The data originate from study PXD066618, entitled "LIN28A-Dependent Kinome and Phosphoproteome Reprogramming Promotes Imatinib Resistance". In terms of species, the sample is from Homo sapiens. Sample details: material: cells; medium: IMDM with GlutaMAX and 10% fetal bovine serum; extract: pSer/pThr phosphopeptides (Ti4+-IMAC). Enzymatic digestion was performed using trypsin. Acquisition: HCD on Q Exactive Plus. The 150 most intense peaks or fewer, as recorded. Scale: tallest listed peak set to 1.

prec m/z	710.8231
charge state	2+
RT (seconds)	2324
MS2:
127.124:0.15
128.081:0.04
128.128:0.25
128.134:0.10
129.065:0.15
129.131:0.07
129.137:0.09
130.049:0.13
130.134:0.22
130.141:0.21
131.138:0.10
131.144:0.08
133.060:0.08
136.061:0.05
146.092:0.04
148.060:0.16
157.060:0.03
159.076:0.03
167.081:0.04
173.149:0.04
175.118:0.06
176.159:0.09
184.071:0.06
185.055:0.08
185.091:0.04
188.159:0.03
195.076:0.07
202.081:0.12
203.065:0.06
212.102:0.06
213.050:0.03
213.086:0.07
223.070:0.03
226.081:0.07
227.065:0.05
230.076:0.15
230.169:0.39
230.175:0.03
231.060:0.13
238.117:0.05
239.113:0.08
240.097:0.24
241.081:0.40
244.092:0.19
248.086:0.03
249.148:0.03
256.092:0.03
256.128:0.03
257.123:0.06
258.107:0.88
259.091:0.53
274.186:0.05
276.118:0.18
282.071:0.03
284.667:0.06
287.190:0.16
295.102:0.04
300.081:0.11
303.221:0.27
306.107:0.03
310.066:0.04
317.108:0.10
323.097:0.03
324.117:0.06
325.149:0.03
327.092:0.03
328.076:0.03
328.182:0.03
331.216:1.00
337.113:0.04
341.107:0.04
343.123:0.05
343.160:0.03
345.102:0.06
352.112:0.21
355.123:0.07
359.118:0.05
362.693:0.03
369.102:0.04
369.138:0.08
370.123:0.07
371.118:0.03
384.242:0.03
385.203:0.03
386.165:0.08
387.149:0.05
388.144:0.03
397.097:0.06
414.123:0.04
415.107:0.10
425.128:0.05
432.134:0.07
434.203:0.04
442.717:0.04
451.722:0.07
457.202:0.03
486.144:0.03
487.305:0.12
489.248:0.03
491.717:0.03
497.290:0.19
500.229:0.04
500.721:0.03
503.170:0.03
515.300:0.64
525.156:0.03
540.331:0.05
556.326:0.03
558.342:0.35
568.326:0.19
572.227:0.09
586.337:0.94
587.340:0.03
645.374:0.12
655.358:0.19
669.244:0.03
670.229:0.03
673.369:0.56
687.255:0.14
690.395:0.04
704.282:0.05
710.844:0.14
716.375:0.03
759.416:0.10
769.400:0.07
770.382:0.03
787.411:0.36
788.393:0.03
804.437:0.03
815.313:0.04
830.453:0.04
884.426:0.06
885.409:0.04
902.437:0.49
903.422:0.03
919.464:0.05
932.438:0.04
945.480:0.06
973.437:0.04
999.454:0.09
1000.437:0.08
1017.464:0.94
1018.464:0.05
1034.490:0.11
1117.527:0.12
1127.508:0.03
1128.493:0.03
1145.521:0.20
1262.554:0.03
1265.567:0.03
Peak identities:
* 331.216 = b1+
* 586.337 = b4+
* 1017.464 = b8+
* 258.107 = y2-H2O+
* 515.300 = b3+
* 673.369 = b5+
* 259.091 = y2-NH3+
* 902.437 = b7+
* 230.169 = whole tag
* 787.411 = b6+
* 558.342 = a4+
* 303.221 = a1+
* 128.128 = tag reporter
* 130.134 = tag reporter
* 130.141 = tag reporter
* 1145.521 = b9+
* 244.092 = int. DQ
* 655.358 = b5-H2O+
* 497.290 = b3-H2O+
* 568.326 = b4-H2O+
* 276.118 = y2+
* 148.060 = y1+
* 127.124 = tag reporter
* 230.076 = int. ND
* 231.060 = int. DD
* 130.049 = y1-H2O+
* 202.081 = int. SN
* 487.305 = a3+
* 1117.527 = a9+
* 645.374 = a5+
* 131.138 = tag reporter
* 317.108 = int. SND
* 759.416 = a6+
* 128.134 = tag reporter
* 129.137 = tag reporter
* 999.454 = b8-H2O+
* 572.227 = int. PSASND
* 1000.437 = b8-NH3+
* 131.144 = tag reporter
* 386.165 = y3-H2O+
* 432.134 = int. SNDD
* 769.400 = b6-H2O+
* 129.131 = tag reporter
* 203.065 = int. DD-CO
* 345.102 = int. NDD
* 184.071 = int. SN-H2O
* 884.426 = b7-H2O+
* 257.123 = int. QQ
* 1018.464 = b8+ M+1
* 387.149 = y3-NH3+
* 238.117 = int. PSA-H2O
* 359.118 = int. DDQ
* 185.091 = int. PS
* 885.409 = b7-NH3+
* 167.081 = int. PS-H2O
* 457.202 = int. PSASN
* 343.160 = int. PSAS
* 388.144 = int. ASND
* 159.076 = int. SA
* 256.128 = int. PSA
* 587.340 = b4+ M+1
* 770.382 = b6-NH3+
* 1128.493 = b9-NH3+
* 1127.508 = b9-H2O+
Best candidate: (tmt)-TPSASNDDQQE
ID confidence: confident, 99%
Alternatives: none
Chemical formula: C53[13C]4H90N15[15N]O26
Theoretical neutral mass: 1419.6317 Da
Mass error: -0.0 ppm
Bond coverage: 9 of 10
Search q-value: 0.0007
Protein match: Small glutamine-rich tetratricopeptide repeat-containing protein alpha (SGTA, O43765)
Protein positions: 303-313
Taxon: Homo sapiens
Order not fixed by the main ion series: P2-S3